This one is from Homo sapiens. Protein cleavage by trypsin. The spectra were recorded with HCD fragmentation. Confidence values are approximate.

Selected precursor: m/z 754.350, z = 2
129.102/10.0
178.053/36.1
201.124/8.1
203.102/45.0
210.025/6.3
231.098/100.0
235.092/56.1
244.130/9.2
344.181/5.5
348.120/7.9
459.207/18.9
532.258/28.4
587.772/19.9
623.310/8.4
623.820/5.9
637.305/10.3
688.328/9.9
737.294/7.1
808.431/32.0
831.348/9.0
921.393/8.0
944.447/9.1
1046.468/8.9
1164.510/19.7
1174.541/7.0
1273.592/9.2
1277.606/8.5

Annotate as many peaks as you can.
y2 +TD: 235.092
y8: 921.393
y10 +DK: 1164.510
y11 +I: 1277.606
b2 +TE: 231.098
b3 +I: 344.181
b4 +D: 459.207
b9: 1046.468
b10 +Q: 1174.541
b10²⁺: 587.772
b11 +V: 1273.592
b11²⁺: 637.305
a2: 203.102
int(VT): 201.124
int(DK): 244.130

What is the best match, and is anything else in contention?
TEIDKPSQM(+15.99)QVTD
How sure: fairly high
Next best: TEIDKP(+15.99)SQMQVTD [very low]

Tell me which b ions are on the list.
b2, b3, b4, b9, b10 and b11.

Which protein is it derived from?
Fibronectin (FN1, P02751), residues 1631 to 1643.